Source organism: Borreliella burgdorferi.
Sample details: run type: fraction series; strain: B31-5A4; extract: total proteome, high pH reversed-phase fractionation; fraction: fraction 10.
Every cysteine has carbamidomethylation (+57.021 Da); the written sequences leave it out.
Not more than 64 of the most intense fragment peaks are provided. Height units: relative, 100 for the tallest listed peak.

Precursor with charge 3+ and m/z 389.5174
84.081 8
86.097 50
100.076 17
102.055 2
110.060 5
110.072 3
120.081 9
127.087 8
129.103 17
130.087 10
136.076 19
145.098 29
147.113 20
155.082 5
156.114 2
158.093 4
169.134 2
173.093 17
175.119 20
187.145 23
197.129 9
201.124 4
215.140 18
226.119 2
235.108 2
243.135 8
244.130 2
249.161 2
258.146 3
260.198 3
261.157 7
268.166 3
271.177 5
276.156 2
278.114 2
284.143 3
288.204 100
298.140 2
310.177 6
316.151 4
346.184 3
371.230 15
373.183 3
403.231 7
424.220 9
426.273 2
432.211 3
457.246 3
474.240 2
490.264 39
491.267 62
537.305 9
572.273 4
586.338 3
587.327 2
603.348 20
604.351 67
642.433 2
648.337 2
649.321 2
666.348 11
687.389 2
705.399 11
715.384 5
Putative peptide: no confident match
Precursor neutral mass: 1165.530 Da